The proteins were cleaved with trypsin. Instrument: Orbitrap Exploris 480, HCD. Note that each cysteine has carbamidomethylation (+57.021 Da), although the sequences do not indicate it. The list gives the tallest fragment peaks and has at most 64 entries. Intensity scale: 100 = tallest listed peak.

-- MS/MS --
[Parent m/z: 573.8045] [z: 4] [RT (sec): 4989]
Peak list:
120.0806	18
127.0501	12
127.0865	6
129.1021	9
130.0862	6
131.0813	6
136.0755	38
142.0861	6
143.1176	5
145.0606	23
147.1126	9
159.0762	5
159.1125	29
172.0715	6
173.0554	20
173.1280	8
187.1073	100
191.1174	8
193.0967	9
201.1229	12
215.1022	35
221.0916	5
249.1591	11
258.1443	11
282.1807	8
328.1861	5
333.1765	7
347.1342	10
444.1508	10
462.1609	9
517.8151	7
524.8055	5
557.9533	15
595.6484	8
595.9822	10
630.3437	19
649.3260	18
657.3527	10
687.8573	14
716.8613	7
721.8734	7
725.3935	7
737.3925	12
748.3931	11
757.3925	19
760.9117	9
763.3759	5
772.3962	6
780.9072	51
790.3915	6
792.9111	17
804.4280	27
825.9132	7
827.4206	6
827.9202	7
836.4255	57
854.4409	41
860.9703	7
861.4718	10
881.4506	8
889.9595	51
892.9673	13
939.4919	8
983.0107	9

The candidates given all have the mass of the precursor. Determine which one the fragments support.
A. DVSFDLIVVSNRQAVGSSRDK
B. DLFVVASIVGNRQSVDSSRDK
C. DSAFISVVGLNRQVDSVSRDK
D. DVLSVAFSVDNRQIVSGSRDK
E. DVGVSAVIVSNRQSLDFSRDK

Pick D, DVLSVAFSVDNRQIVSGSRDK. A count of matched b and y ions gives 6 for A, 2 for B, 3 for C, 14 for D and 2 for E.

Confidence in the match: confident
Matched peaks:
m/z 120.08: imm F
m/z 127.05: SG-H2O internal
m/z 129.10: y(1)-H2O
m/z 130.09: y(1)-NH3
m/z 145.06: SG internal
m/z 147.11: y(1)
m/z 173.13: LS-CO internal
m/z 187.11: a(2)
m/z 201.12: LS internal
m/z 215.10: b(2)
m/z 258.14: SVA internal
m/z 328.19: b(3)
m/z 630.34: y(11)(2+)
m/z 649.33: y(6)
m/z 687.86: y(12)(2+)
m/z 737.39: y(13)(2+)
m/z 748.39: y(7)
m/z 772.40: y(14)-NH3(2+)
m/z 780.91: y(14)(2+)
m/z 854.44: y(15)(2+)
m/z 861.47: y(8)
m/z 881.45: y(16)-NH3(2+)
m/z 889.96: y(16)(2+)
m/z 939.49: y(17)(2+)
m/z 983.01: y(18)(2+)